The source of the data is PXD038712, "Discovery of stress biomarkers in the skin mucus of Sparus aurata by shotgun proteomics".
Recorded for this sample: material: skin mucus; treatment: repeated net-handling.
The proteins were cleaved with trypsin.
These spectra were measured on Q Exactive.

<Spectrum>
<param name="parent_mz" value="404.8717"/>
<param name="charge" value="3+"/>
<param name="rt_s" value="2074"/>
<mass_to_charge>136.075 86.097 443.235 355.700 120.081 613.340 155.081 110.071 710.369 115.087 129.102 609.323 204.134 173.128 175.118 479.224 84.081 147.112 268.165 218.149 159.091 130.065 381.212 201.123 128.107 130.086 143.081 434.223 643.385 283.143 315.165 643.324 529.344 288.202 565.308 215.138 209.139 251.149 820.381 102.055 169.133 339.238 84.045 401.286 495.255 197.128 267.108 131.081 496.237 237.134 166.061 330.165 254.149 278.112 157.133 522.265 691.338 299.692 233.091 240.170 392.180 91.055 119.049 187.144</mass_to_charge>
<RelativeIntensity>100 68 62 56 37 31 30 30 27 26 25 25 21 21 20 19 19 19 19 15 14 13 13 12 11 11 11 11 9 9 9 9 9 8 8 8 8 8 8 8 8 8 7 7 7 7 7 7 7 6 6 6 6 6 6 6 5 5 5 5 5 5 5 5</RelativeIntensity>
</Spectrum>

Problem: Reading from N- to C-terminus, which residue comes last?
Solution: Lysine [K].

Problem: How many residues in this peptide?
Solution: Number of residues: 11.

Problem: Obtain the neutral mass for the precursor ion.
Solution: 1211.593 Da, i.e. (m/z − 1.00728) × 3.

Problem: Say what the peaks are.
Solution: 147.112 [y1 +K], 204.134 [y2 +G], 434.223 [y4 +TE], 691.338 [y6 +AW], 820.381 [y7 +E], 479.224 [y8^2 +H], 143.081 [b2 +AA], 522.265 [b5 +IHE], 129.102 [y1-H2O], 130.086 [y1-NH3], 315.165 [y3-H2O], 496.237 [b9-H2O^2], 115.087 [a2], 84.045 [imm. E-H2O], 84.081 [imm. K-NH3], 86.097 [imm. L/I], 102.055 [imm. E], 110.071 [imm. H], 159.091 [imm. W]

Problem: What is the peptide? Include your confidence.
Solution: AAIHEAWTEGK [near certain, 99%]

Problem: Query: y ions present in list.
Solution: y1, y2, y4, y6, y7 and y8.

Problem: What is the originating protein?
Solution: Actinin, alpha 1 (ACTN1, A0A671YBY3), residues 403 to 413.

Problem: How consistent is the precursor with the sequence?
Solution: Theoretical m/z = 404.8718, thus error = -0.2 ppm.

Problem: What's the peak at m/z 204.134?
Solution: Identity of m/z 204.134: y2 - the last 2 residues (GK), charge 1+.